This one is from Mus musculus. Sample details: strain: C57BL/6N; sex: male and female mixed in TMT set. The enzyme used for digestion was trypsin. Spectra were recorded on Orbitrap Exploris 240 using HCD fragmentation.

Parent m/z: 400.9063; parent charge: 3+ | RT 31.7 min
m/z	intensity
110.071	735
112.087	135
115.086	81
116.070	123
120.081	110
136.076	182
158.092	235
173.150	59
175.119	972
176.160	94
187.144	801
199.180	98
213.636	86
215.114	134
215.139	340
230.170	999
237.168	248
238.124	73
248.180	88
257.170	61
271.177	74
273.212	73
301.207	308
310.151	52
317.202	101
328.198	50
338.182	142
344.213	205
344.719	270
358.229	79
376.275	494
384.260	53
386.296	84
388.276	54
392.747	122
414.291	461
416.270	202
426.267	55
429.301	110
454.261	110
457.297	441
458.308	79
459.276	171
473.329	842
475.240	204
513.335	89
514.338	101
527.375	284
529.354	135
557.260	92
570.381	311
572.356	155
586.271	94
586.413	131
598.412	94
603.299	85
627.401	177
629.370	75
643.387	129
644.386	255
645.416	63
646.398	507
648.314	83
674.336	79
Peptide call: [TMT6plex]-ALLAQHYR (confidence 99%)
Modified residues: a TMT 6/10/11-plex tag on the N-terminus | Bond coverage: 7 of 7 | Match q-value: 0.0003 | Stretches of unproven order: none
Identified fragments: immonium H = 110.071, immonium R-NH3 = 112.087, immonium Y = 136.076, y1-NH3 = 158.092, y1 = 175.119, cleaved tag = 230.170, y3(2+) = 238.124, a1 = 273.212, b1 = 301.207, y2 = 338.182, a2 = 386.296, b2 = 414.291, y3 = 475.240, b3 = 527.375, y4-NH3 = 586.271, b4 = 598.412, y4 = 603.299, y5 = 674.336